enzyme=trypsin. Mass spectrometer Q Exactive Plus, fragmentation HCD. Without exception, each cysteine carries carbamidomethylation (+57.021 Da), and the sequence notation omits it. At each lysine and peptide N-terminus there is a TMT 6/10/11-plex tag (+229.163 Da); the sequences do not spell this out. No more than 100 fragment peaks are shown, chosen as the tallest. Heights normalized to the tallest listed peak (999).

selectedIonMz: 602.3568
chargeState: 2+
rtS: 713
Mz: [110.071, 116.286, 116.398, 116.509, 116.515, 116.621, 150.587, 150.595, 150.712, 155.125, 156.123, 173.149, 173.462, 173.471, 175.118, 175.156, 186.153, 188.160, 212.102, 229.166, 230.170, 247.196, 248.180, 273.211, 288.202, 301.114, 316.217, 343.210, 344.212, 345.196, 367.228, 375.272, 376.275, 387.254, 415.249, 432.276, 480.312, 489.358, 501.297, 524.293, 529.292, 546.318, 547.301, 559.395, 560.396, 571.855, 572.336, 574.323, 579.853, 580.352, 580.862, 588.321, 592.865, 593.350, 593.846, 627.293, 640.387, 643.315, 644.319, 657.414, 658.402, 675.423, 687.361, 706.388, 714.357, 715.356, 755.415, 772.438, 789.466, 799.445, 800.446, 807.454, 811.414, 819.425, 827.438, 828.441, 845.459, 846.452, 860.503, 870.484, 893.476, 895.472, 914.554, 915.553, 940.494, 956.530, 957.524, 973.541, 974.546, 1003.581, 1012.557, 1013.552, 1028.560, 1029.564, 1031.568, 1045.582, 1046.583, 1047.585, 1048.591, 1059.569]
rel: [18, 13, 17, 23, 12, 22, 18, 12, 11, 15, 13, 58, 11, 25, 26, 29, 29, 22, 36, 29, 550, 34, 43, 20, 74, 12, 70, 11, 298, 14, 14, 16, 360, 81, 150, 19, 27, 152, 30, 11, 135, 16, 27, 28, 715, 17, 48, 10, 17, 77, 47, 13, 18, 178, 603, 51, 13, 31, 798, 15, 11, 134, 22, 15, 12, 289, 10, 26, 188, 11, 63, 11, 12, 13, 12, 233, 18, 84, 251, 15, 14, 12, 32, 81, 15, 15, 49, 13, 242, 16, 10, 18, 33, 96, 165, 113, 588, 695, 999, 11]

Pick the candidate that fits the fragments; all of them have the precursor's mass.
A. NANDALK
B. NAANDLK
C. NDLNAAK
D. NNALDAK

A, sequence NANDALK.

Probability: 0.99
Fragment matches: 376.28 y1+, 489.36 y2+, 560.40 y3+, 675.42 y4+, 789.47 y5+, 860.50 y6+, 344.21 b1+, 415.25 b2+, 529.29 b3+, 644.32 b4+, 715.36 b5+, 828.44 b6+, 657.41 y4-H2O+, 658.40 y4-NH3+, 772.44 y5-NH3+, 627.29 b4-NH3+, 811.41 b6-NH3+, 316.22 a1+, 387.25 a2+, 501.30 a3+, 687.36 a5+, 800.45 a6+, 593.35 precursor-H2O++, 593.85 precursor-NH3++, 301.11 internal-AND, 230.17 whole tag